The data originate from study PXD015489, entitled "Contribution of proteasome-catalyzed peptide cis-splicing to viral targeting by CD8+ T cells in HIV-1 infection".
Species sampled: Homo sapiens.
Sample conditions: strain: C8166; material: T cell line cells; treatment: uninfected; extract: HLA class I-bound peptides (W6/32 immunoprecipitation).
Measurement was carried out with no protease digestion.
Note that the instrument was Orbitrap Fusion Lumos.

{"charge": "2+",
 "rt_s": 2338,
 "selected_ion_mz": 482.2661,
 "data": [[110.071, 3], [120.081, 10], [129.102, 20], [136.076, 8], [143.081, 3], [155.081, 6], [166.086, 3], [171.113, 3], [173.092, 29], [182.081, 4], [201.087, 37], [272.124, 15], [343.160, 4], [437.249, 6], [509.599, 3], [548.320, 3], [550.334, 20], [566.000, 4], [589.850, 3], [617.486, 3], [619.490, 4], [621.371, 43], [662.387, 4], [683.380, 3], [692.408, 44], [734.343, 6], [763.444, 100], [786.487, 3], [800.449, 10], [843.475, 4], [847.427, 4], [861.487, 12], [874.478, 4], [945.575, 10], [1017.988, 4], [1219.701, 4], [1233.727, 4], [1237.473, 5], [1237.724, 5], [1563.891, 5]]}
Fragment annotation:
mz,ion
763.444,y7
692.408,y6
621.371,y5
201.087,b2
173.092,a2
550.334,y4
272.124,b3
136.076,immonium Y
437.249,y3
182.081,y1
343.160,b4
874.478,y8-H2O
143.081,int AA
683.380,b7
ID: AEAAALRVY 99%
Modified residues: none
Theoretical neutral mass: 962.5185 Da
Precursor error: -0.9 ppm
Cleavages seen: 7 of 8
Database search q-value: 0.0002
Protein match: Bis(5'-adenosyl)-triphosphatase (FHIT, P49789)
Observed mass: 962.518 Da
Order not shown by the fragments: A1-E2